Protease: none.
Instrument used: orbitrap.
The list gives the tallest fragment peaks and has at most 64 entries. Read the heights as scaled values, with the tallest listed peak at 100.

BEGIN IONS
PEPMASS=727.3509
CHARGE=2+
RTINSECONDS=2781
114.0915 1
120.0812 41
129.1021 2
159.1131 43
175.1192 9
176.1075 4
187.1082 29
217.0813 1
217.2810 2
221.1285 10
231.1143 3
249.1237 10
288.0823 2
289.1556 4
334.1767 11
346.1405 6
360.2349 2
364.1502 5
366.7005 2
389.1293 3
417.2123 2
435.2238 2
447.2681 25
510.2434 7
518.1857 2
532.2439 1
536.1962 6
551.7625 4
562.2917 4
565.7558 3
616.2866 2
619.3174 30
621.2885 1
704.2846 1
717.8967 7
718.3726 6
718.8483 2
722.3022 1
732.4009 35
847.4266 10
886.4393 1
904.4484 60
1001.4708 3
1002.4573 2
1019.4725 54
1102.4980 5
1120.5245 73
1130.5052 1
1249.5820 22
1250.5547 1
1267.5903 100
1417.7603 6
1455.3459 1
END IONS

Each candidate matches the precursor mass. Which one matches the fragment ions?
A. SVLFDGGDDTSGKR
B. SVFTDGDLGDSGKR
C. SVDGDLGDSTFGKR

Candidate B. Counting the matched b and y ions gives 7 for A, 17 for B and 4 for C.

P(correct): 99%
Peak identities:
120.0812 → imm. F
159.1131 → a2
175.1192 → y1
187.1082 → b2
217.0813 → TD internal
221.1285 → FT-CO internal
231.1143 → FT-H2O internal
249.1237 → FT internal
288.0823 → DGD internal
334.1767 → b3
346.1405 → FTD-H2O internal
360.2349 → y3
364.1502 → FTD internal
366.7005 → y7(2+)
389.1293 → TDGD internal
417.2123 → b4-H2O
435.2238 → b4
447.2681 → y4
510.2434 → y10(2+)
532.2439 → b5-H2O
551.7625 → y11-H2O(2+)
562.2917 → y5
619.3174 → y6
704.2846 → b7-H2O
722.3022 → b7
732.4009 → y7
847.4266 → y8
886.4393 → y9-H2O
904.4484 → y9
1001.4708 → y10-H2O
1002.4573 → y10-NH3
1019.4725 → y10
1120.5245 → y11
1249.5820 → y12-H2O
1267.5903 → y12